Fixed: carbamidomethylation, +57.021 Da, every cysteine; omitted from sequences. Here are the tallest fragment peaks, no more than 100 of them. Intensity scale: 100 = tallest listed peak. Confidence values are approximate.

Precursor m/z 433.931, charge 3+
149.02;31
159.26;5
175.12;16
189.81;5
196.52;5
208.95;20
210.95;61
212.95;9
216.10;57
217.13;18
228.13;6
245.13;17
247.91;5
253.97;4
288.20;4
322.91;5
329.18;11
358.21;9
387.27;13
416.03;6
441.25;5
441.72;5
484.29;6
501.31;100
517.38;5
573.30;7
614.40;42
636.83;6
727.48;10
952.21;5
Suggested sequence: TNIPFLLNVLR, very high
Modifications: none | Elemental formula: C61H102N16O15 | Bond coverage: 8 of 10 | Species: Caenorhabditis elegans | Measured neutral mass: 1298.771 Da | Order not fixed by the main ion series: T1-N2, P4-F5
Matched peaks: 175.12 (y1); 216.10 (b2); 217.13 (internal PF-CO); 228.13 (internal NI); 245.13 (internal PF); 288.20 (y2); 329.18 (b3); 358.21 (internal IPF); 387.27 (y3); 484.29 (y4-NH3); 501.31 (y4); 573.30 (b5); 614.40 (y5); 727.48 (y6)

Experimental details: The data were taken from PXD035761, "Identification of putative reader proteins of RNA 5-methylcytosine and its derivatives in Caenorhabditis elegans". The biological source of the sample is Caenorhabditis elegans. Digestion protease: trypsin. Acquired on Q Exactive. Fragments with a clear isotope pattern were recalculated as singly charged ions.